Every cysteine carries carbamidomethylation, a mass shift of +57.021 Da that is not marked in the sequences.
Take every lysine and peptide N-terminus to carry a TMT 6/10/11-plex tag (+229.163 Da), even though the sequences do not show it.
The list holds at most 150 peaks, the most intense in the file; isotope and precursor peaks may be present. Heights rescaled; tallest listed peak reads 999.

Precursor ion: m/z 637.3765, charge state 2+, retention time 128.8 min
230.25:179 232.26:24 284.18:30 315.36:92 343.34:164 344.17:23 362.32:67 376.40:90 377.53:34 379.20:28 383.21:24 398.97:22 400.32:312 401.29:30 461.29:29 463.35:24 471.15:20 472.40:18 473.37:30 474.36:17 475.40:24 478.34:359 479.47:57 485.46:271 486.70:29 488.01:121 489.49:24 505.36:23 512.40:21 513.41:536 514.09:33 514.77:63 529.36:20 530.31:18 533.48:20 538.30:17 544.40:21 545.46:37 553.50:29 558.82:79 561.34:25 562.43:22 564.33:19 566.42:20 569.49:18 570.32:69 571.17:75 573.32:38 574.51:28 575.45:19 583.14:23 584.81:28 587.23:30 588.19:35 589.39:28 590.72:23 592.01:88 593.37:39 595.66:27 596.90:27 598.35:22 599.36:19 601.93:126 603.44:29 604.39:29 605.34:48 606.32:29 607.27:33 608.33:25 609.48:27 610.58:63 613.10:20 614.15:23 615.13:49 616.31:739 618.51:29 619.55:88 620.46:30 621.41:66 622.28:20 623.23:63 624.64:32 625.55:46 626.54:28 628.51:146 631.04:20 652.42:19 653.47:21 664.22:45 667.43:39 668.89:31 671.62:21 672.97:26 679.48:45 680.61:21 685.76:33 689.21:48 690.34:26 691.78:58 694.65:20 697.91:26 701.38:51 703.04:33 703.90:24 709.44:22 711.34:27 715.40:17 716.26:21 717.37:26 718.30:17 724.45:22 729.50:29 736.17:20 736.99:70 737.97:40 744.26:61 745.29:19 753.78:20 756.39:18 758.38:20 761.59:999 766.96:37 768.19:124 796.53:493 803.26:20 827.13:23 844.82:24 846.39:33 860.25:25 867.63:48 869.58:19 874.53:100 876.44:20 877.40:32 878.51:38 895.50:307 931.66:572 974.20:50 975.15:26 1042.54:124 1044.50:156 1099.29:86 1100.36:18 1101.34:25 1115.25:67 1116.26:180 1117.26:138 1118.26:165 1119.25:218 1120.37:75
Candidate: LGLPGEVFGR, very strong, 99%
Formula: C56[13C]4H97N14[15N]O15 | Theoretical neutral mass: 1272.7393 Da | Share of listed intensity explained: 43% | Cleavages seen: 7 of 9 | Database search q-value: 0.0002 | From protein: Zinc finger protein ZIC 2 (ZIC2, O95409) | Residues: 181-190 | Organism: Homo sapiens | Precursor neutral mass: 1272.738 Da
Assigned peaks: 232.26 [y2], 315.36 [a1], 343.34 [b1], 379.20 [y3], 400.32 [b2], 401.29 [b2 isotope], 461.29 [y4-NH3], 478.34 [y4], 479.47 [y4 isotope], 485.46 [a3], 513.41 [b3], 628.51 [precursor-H2O(2+)], 667.43 [b5], 761.59 [y7], 796.53 [b6], 874.53 [y8], 895.50 [b7], 931.66 [y9], 1042.54 [b8]

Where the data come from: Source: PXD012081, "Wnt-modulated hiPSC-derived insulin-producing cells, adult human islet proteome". The biological material was derived from Homo sapiens. Sample conditions: run type: fraction series; material: hiPSC-derived pancreatic endocrine cells and adult pancreatic islets (mixed in TMT pool); extract: basic pH reversed-phase peptide fraction. Cleaved with trypsin. Measured on Orbitrap Fusion (CID). Fragment masses are of low resolution, good to about 0.5 m/z.